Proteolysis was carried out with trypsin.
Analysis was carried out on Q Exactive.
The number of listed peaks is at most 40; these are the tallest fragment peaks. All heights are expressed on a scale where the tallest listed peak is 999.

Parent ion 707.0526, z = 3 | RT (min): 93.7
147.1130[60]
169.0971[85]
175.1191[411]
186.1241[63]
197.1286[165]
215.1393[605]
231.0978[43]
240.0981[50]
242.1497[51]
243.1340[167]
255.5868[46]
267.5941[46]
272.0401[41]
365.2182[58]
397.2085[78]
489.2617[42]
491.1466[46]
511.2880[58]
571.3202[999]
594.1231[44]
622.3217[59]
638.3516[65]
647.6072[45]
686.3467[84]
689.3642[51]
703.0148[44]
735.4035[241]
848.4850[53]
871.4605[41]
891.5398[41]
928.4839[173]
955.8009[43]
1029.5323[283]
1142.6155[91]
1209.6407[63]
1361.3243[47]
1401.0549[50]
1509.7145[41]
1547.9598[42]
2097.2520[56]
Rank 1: ELPPAVEQLLTGGKDPLADR (very likely)
Modifications: none
Chemical formula: C93H155N25O31
Monoisotopic mass: 2118.1321 Da
Error: +1.8 ppm
Intensity explained: 69%
Bonds covered: 8 of 19
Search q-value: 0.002
Neutral mass: 2118.136 Da
Order not shown by the fragments: E1-L2, P3-L9, G13-K14, P16-D19
Matched peaks:
175.1191: y1
571.3202: y5
686.3467: y6
871.4605: y8
928.4839: y9
1029.5323: y10
1142.6155: y11
243.1340: b2
215.1393: a2
169.0971: int. PA
186.1241: int. GK
242.1497: int. QL
365.2182: int. PPAV
397.2085: int. PAVE
622.3217: int. PPAVEQ
638.3516: int. PAVEQL